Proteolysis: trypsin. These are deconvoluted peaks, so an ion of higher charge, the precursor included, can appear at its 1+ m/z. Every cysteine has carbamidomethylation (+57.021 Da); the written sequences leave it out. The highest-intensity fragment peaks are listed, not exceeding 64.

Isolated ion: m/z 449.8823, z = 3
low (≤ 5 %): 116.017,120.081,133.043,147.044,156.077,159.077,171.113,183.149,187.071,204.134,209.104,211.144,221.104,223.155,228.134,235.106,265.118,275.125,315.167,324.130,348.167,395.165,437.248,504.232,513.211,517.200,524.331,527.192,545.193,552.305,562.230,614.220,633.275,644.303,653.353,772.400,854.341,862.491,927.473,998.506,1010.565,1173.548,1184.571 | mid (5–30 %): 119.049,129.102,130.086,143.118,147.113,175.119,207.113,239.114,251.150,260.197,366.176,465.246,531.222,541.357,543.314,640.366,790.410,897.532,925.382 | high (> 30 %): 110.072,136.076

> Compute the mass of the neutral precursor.
1346.625 Da, found by subtracting 1.00728 from the m/z and multiplying the difference by 3.

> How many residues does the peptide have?
The peptide is 11 residues long.

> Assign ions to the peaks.
mz,ion
147.113,y1 +K
260.197,y2 +L
552.305,y4 +YE
653.353,y5 +T
790.410,y6 +H
927.473,y7 +H
998.506,y8 +A
1184.571,y10 +AD
235.106,b2 +YA
129.102,y1-18
130.086,y1-17
772.400,y6-18
207.113,a2
159.077,AD-28 internal
187.071,AD internal
209.104,AH internal
221.104,HT-18 internal
239.114,HT internal
265.118,TY internal
275.125,HH internal
324.130,DAH internal
395.165,ADAH internal
531.222,HTYE internal
110.072,imm(H)
136.076,imm(Y)

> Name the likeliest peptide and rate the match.
YADAHHTYELK
Chance of being right: 0.99

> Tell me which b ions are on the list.
b2.

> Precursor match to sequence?
Calculated m/z 449.8824 implies an error of -0.3 ppm.

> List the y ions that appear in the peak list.
y1, y2, y4, y5, y6, y7, y8 and y10.

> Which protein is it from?
Spatacsin (LOC118266591, A0A9R0EHY5, Spodoptera frugiperda), residues 486 to 496; the same sequence is also encoded elsewhere (other genes: 1).